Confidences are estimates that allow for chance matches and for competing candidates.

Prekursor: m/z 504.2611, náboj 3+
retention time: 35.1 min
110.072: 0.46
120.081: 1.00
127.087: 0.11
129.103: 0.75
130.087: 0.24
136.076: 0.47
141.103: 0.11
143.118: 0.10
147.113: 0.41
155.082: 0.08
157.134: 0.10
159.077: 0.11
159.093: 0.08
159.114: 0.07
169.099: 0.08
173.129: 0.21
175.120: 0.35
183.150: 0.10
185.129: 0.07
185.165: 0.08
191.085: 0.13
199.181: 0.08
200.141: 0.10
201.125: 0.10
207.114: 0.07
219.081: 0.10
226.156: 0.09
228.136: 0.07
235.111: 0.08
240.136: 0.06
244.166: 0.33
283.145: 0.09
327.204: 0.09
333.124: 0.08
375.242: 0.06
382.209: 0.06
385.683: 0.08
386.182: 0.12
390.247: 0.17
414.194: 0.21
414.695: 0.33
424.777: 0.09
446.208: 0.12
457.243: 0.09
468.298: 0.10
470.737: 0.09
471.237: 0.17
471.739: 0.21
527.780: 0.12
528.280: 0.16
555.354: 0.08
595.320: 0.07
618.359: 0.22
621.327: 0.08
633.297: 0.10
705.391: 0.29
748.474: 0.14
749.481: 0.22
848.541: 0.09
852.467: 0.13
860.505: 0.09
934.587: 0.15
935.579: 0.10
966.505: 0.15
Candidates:
1) M(ox)ANLVNFSLDSKR - very strong, 99%
PTMs: oxidation on M1 | Formula: C64H107N19O21S | Theoretical neutral mass: 1509.7610 Da | Precursor mass error: +0.3 ppm | Residues the ladder does not order: M1-A2, L9-D10, S11-K12
Fragment assignments: 120.081 is imm F | 155.082 is b2-CH4SO | 175.120 is y1 | 191.085 is a2 | 219.081 is b2 | 327.204 is int NLV | 333.124 is b3 | 382.209 is b4-CH4SO | 390.247 is y3 | 446.208 is b4 | 595.320 is b6-CH4SO | 618.359 is y5 | 705.391 is y6 | 852.467 is y7 | 966.505 is y8

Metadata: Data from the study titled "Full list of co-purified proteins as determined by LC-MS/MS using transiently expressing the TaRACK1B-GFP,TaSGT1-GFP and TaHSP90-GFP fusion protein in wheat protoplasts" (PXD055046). The sample under study is from Triticum aestivum. Sample details: material: protoplasts; genotype: transient expression of TaSGT1-GFP; treatment: bait TaSGT1-GFP; time: 16 h after transfection; extract: immunoprecipitation eluate. Digestion protease: trypsin. Fragmentation was done with HCD.